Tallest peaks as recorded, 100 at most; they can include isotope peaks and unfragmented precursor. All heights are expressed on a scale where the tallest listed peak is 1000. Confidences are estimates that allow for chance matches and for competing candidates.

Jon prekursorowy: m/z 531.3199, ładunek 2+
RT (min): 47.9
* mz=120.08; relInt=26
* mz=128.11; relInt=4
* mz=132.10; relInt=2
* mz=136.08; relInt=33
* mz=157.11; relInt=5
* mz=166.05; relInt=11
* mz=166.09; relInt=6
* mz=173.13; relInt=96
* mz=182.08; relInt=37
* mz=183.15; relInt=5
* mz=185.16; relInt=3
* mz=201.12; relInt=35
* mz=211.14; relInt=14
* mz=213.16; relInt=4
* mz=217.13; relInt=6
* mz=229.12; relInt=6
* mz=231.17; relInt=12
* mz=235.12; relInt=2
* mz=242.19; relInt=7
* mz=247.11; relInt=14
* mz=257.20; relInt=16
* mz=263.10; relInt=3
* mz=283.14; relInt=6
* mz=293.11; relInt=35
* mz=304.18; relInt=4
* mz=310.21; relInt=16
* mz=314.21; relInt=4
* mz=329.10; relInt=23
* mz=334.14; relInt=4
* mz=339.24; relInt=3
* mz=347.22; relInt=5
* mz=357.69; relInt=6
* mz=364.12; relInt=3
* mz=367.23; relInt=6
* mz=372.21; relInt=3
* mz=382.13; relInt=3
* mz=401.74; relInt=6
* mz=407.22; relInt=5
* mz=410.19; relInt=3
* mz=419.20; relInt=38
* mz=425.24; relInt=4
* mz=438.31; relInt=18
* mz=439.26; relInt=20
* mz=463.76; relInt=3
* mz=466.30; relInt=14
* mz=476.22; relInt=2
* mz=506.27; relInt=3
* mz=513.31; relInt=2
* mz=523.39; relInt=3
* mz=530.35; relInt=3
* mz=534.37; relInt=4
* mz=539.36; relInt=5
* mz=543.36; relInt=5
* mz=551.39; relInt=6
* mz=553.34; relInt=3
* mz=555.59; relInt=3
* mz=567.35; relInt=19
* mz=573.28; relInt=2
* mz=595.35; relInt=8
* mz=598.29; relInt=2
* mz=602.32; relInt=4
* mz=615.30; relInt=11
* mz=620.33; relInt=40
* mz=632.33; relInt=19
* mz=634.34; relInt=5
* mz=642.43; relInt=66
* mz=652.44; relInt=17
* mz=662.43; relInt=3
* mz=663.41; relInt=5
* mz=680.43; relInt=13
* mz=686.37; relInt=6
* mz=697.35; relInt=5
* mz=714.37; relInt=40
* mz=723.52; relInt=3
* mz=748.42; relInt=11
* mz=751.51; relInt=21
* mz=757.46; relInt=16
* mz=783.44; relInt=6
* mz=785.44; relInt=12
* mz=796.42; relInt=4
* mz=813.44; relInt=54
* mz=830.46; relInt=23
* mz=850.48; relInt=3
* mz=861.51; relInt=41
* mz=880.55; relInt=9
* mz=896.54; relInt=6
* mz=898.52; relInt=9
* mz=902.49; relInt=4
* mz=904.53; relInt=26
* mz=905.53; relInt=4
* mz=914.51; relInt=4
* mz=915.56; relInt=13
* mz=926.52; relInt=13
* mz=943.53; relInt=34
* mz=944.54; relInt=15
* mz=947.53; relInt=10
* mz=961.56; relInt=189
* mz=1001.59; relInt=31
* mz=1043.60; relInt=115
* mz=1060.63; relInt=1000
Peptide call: TVIKPLVEY (99%)
Formula: C51H84N10O14
Explained intensity: 15%
Bonds covered: 7 of 8
Source protein: Cyclin-dependent kinase 12 (CDK12, Q9NYV4)
Observed mass: 1060.625 Da
Residues whose order the peaks leave open: T1-V2
Fragment assignments:
182.08 → y1
410.19 → y3
620.33 → y5
748.42 → y6
861.51 → y7
201.12 → b2
314.21 → b3
539.36 → b5
652.44 → b6
751.51 → b7
880.55 → b8
293.11 → y2-H2O
602.32 → y5-H2O
173.13 → a2
136.08 → imm Y

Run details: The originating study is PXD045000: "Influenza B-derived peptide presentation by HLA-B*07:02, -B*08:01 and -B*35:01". The sample was taken from Homo sapiens. Keep in mind that nobody digested this sample with a protease before measuring it. MS used: Q Exactive.